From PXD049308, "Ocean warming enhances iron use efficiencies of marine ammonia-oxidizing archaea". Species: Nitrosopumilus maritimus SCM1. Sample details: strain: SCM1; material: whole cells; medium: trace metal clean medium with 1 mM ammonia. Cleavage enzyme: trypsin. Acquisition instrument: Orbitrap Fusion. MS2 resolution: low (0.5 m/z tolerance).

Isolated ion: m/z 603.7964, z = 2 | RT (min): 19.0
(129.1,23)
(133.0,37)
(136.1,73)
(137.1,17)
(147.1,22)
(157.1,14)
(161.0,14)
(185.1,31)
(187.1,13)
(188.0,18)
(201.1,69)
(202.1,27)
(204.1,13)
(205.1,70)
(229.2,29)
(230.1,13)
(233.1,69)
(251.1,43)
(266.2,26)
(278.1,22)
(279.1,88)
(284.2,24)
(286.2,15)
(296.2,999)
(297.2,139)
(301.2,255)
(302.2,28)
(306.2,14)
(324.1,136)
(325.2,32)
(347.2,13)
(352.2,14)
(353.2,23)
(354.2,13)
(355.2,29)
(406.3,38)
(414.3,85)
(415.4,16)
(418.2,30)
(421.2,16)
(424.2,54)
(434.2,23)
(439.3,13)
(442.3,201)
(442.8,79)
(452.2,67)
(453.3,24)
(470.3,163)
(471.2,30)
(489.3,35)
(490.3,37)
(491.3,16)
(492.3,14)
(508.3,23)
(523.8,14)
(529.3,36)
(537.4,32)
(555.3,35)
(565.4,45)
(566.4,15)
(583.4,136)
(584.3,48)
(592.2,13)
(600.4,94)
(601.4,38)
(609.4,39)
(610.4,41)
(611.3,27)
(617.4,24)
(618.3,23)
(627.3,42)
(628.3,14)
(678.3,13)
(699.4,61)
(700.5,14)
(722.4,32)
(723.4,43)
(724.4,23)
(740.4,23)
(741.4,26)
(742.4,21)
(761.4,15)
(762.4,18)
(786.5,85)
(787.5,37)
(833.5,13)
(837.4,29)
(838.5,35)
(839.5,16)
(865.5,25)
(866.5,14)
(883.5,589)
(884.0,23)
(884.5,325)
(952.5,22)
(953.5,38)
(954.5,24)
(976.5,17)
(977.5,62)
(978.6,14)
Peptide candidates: {"C[+57.0215]YPSVADIPGK": 0.99}
Modifications: carbamidomethylation on C1
Elemental formula: C53H83N13O17S
Monoisotopic mass: 1205.5751 Da
Error: +2.6 ppm
Share of listed intensity explained: 54%
Cleavages seen: 8 of 10
Protein match: 3-hydroxypropionate--CoA ligase [ADP-forming] (Nmar_1309, A9A2G6)
Residues: 302-312
Taxon: Nitrosopumilus maritimus
Observed mass: 1205.578 Da
Peak identities: 129.1: y1-H2O, 133.0: a1, 136.1: Y immonium, 147.1: y1, 284.2: y3-NH3, 296.2: a2, 301.2: y3, 324.1: b2, 414.3: y4, 415.4: y4 M+1, 442.3: y9++, 490.3: b4-H2O, 491.3: b4-H2O M+1, 508.3: b4, 529.3: y5, 583.4: y6-NH3, 584.3: y6-NH3 M+1, 600.4: y6, 601.4: y6 M+1, 699.4: y7, 700.5: y7 M+1, 786.5: y8, 787.5: y8 M+1, 865.5: y9-H2O, 883.5: y9